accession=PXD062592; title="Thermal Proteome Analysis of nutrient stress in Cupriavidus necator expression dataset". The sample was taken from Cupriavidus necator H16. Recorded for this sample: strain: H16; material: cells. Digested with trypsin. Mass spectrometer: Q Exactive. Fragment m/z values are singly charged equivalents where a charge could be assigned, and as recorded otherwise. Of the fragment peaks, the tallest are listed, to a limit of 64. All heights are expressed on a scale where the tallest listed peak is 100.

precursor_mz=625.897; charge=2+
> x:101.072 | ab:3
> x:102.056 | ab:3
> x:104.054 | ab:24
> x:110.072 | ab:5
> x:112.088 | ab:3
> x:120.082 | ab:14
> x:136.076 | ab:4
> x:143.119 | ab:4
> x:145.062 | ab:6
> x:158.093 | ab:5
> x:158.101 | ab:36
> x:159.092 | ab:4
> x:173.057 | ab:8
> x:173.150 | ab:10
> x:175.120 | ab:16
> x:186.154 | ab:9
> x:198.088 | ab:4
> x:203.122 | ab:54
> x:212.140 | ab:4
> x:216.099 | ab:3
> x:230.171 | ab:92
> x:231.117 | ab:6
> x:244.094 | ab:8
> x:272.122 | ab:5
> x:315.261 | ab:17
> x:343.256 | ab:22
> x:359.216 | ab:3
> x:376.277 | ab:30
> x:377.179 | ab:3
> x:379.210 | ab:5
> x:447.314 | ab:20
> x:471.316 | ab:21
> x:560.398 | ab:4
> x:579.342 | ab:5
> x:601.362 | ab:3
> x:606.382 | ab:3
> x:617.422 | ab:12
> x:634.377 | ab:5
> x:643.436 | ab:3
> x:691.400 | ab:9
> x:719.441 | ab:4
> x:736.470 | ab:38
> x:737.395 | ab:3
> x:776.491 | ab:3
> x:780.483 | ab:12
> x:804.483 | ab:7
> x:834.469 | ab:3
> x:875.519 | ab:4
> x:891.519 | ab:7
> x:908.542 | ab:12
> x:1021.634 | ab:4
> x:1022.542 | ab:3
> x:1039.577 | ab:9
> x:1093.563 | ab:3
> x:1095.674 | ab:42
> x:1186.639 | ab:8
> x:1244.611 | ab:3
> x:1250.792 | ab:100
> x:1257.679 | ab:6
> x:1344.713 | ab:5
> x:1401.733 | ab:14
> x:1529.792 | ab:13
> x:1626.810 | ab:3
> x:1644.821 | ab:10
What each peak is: 101.072 imm Q; 136.076 imm Y; 230.171 tag ion; 315.261 a1; 343.256 b1; 376.277 y1; 447.314 y2; 471.316 b2; 560.398 y3; 606.382 a3; 617.422 y4; 634.377 b3; 691.400 b4; 776.491 a5; 780.483 y5; 804.483 b5; 875.519 b6; 891.519 y6-NH3; 908.542 y6; 1250.792 precursor
Hits:
1) [TMT6plex]-IQYGIAK[TMT6plex] - 99%
PTMs: a TMT 6/10/11-plex tag on the N-terminus and a TMT 6/10/11-plex tag on K7; Chemical formula: C53[13C]8H101N11[15N]2O14; Calculated monoisotopic mass: 1249.7800 Da; Intensity explained: 48%; Backbone bonds with an ion: 6 of 6; Observed mass: 1249.779 Da; Order not shown by the fragments: none